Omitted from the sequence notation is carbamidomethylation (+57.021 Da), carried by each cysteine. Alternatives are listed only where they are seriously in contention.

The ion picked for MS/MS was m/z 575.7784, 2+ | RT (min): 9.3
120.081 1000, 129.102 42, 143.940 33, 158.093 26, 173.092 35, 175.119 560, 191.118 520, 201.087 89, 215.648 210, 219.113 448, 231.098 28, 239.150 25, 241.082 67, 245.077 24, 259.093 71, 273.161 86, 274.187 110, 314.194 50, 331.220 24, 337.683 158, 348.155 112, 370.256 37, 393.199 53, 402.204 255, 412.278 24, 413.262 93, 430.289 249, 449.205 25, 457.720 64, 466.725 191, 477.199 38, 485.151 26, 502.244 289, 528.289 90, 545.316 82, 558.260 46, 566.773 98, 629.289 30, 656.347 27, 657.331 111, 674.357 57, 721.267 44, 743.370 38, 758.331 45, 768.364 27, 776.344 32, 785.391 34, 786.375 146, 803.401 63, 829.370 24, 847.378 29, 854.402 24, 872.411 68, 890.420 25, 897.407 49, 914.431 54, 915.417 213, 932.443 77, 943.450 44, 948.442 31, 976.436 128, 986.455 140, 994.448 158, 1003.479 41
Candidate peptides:
1. FAEEEDVRR (99%)
PTMs: none
Theoretical neutral mass: 1149.5415 Da
Mass error: +0.7 ppm
Matched intensity: 84%
Protein match: NACHT, LRR and PYD domains-containing protein 5 (NLRP5, P59047)
Organism: Homo sapiens
Precursor neutral mass: 1149.542 Da
Residues whose order the peaks leave open: none
Peaks accounted for: {"immonium F": 120.081, "y1-NH3+": 158.093, "internal AE-CO": 173.092, "y1+": 175.119, "a2+": 191.118, "internal AE": 201.087, "b2+": 219.113, "internal EE-CO": 231.098, "internal EE-H2O": 241.082, "internal ED": 245.077, "internal EE": 259.093, "y4++": 273.161, "y2-NH3+": 314.194, "y2+": 331.220, "y5++": 337.683, "b3+": 348.155, "y6-H2O++": 393.199, "y6++": 402.204, "y3-H2O+": 412.278, "y3-NH3+": 413.262, "y3+": 430.289, "a4+": 449.205, "y7-H2O++": 457.720, "y7++": 466.725, "b4+": 477.199, "y8++": 502.244, "y4-NH3+": 528.289, "y4+": 545.316, "precursor-H2O++": 566.773, "y5-H2O+": 656.347, "y5-NH3+": 657.331, "y5+": 674.357, "b6+": 721.267, "y6-H2O+": 785.391, "y6-NH3+": 786.375, "y6+": 803.401, "y7-H2O+": 914.431, "y7-NH3+": 915.417, "y7+": 932.443, "a8+": 948.442, "b8+": 976.436, "y8-NH3+": 986.455, "y8+": 1003.479}

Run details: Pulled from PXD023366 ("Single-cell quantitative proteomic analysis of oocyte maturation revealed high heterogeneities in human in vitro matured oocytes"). Organism of origin: Homo sapiens. Digestion protease: trypsin. The fragmentation method was HCD, and the measurements were made on Q Exactive HF.